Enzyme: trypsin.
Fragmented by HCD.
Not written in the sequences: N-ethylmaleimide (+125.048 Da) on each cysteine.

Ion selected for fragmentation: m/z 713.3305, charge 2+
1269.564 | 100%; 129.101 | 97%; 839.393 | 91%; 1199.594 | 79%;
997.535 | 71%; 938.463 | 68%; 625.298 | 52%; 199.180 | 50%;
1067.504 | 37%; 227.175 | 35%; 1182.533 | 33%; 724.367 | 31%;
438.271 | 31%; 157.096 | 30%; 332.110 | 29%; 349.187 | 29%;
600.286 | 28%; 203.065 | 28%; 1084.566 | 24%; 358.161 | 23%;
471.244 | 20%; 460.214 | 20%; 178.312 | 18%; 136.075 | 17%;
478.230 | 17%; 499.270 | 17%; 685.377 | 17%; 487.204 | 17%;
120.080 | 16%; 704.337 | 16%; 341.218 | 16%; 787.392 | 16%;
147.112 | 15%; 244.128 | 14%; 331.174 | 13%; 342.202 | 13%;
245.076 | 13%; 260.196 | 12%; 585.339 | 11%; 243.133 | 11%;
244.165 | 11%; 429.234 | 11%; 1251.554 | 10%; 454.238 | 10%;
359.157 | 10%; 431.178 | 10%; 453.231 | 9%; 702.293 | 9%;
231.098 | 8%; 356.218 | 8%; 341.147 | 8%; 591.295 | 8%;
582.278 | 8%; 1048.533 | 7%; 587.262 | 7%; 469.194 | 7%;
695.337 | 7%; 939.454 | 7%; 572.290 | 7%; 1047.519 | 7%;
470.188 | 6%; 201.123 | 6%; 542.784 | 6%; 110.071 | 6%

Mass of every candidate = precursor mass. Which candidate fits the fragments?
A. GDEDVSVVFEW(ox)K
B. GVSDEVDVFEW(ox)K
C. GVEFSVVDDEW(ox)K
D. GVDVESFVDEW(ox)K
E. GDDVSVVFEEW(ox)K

Option B: GVSDEVDVFEW(ox)K. Ion types: b and y; matched: 6 for A, 15 for B, 5 for C, 7 for D and 3 for E.

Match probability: 90%
Peaks accounted for:
- imm. F, 120.080
- a(2)+, 129.101
- y(1)+, 147.112
- b(2)+, 157.096
- internal SD, 203.065
- b(3)+, 244.128
- internal DE, 245.076
- y(2)-H2O+, 331.174
- internal SDE, 332.110
- b(4)-H2O+, 341.147
- y(2)+, 349.187
- b(4)+, 359.157
- internal VSDE, 431.178
- y(3)-H2O+, 460.214
- b(5)-H2O+, 470.188
- y(3)+, 478.230
- b(6)+, 587.262
- y(4)+, 625.298
- b(7)+, 702.293
- y(5)+, 724.367
- y(6)+, 839.393
- y(7)+, 938.463
- y(8)+, 1067.504
- y(9)+, 1182.533
- y(10)-H2O+, 1251.554
- y(10)+, 1269.564